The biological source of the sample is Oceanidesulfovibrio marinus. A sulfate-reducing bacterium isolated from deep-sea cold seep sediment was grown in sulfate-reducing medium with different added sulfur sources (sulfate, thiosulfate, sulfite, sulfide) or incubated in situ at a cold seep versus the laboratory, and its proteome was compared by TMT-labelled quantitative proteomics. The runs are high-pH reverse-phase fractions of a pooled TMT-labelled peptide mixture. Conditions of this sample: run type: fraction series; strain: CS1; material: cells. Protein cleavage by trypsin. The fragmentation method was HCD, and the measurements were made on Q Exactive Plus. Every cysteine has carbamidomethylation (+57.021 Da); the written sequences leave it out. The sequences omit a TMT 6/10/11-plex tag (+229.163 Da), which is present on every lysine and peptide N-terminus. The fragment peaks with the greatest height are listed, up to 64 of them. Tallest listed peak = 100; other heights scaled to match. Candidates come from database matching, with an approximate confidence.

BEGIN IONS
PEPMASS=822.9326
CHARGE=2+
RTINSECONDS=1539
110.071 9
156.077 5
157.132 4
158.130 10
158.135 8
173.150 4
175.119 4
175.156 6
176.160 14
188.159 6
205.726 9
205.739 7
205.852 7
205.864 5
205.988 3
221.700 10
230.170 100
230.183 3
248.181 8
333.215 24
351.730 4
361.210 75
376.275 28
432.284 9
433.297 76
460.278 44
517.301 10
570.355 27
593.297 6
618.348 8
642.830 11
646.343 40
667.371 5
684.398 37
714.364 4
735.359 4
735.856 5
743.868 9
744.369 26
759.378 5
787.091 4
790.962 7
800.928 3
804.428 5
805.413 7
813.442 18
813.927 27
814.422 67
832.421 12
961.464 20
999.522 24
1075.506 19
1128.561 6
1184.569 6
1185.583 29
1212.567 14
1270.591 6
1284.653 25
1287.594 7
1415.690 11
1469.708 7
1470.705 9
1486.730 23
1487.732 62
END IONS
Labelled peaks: 376.28 -> y1 +K; 433.30 -> y2 +G; 570.36 -> y3 +H; 684.40 -> y4 +N; 813.44 -> y5 +E; 999.52 -> y6 +W; 1128.56 -> y7 +E; 1185.58 -> y8 +G; 593.30 -> y8²⁺; 1284.65 -> y9 +V; 642.83 -> y9²⁺; 361.21 -> b1 +M; 460.28 -> b2 +V; 517.30 -> b3 +G; 646.34 -> b4 +E; 832.42 -> b5 +W; 961.46 -> b6 +E; 1075.51 -> b7 +N; 1212.57 -> b8 +H; 667.37 -> y4-NH3; 333.22 -> a1; 432.28 -> a2; 618.35 -> a4; 804.43 -> a5; 1184.57 -> a8; 813.93 -> parent-H2O²⁺; 814.42 -> parent-NH3²⁺; 110.07 -> immonium H; 230.17 -> whole tag
Putative peptide: MVGEWENHGK 0.99
PTMs: only the fixed ones; Calculated mass: 1643.8496 Da; Cleavage: one end was not made by the enzyme; Residues the ladder does not order: none